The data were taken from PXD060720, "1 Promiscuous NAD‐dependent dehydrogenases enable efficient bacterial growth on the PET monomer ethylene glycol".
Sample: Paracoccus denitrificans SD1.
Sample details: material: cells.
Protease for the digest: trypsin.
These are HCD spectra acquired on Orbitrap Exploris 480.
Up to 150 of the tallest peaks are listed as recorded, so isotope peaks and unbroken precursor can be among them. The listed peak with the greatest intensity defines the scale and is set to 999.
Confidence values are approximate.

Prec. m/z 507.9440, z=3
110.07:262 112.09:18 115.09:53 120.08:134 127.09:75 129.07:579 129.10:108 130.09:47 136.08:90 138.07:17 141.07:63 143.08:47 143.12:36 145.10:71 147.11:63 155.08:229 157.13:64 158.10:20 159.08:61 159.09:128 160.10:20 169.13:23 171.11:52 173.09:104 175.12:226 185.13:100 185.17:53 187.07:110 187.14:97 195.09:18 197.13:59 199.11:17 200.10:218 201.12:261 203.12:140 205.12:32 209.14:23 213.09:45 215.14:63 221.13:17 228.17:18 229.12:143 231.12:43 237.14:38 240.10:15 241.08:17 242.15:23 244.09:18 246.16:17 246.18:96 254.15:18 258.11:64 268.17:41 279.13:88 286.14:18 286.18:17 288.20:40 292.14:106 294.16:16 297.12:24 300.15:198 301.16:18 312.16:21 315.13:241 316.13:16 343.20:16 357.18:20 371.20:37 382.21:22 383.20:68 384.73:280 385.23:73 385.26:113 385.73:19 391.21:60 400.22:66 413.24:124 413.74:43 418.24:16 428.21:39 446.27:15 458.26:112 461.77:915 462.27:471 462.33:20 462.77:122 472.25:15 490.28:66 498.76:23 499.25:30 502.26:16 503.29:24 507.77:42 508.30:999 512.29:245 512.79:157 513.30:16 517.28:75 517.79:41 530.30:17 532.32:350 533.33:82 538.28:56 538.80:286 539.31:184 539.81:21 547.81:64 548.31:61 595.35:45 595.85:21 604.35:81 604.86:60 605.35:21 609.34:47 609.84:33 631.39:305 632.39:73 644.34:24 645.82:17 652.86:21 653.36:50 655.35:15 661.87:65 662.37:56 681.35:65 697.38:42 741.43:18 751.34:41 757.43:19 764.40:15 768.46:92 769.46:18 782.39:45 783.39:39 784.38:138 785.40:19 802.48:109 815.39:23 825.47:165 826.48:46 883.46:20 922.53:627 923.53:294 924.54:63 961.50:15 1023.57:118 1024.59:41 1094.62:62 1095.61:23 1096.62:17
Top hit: GAADIATPGHVFPLR
How sure: firm, 99%
Runners-up: none
Error: +0.1 ppm; Intensity explained: 72%; Bond coverage: 13 of 14; Protein's organism: Paracoccus denitrificans; Residues whose order the peaks leave open: G1-A2
Ion assignments:
110.07: Imm-H
112.09: Imm-R-NH3
115.09: internal AA-CO
120.08: Imm-F
127.09: internal PG-CO
129.07: b2
143.08: internal AA
145.10: internal AT-CO
155.08: internal PG
157.13: internal IA-CO
159.08: internal AD-CO
171.11: internal TP-CO
173.09: internal AT
175.12: y1
185.13: internal IA
187.07: internal AD
195.09: internal GH
199.11: internal TP
200.10: b3
201.12: internal DI-CO
209.14: internal HV-CO
229.12: internal DI
237.14: internal HV
258.11: internal AAD
268.17: internal IAT-H2O
286.18: internal IAT
288.20: y2
292.14: internal PGH
294.16: internal GHV
297.12: b4-H2O
300.15: internal ADI
301.16: internal ADI 13C
315.13: b4
316.13: b4 13C
371.20: internal AADI
384.73: y6^2+
385.23: y6^2+ 13C
385.26: y3
385.73: y6^2+ 13C2
391.21: internal PGHV
400.22: a5
413.24: y7^2+
413.74: y7^2+ 13C
428.21: b5
461.77: y8^2+
462.27: y8^2+ 13C
462.77: y8^2+ 13C2
499.25: b6
502.26: prec-NH3^3+
503.29: y9-H2O^2+
512.29: y9^2+
512.79: y9^2+ 13C
532.32: y4
533.33: y4 13C
538.80: y10-H2O^2+
539.31: y10-H2O^2+ 13C
539.81: y10-H2O^2+ 13C2
547.81: y10^2+
548.31: y10^2+ 13C
595.35: y11-H2O^2+
595.85: y11-H2O^2+ 13C
604.35: y11^2+
604.86: y11^2+ 13C
631.39: y5
632.39: y5 13C
652.86: y12-H2O^2+
653.36: y12-NH3^2+
661.87: y12^2+
662.37: y12^2+ 13C
697.38: y13^2+
768.46: y6
769.46: y6 13C
825.47: y7
826.48: y7 13C
922.53: y8
923.53: y8 13C
924.54: y8 13C2
1023.57: y9
1094.62: y10
1095.61: y10 13C
1096.62: y10 13C2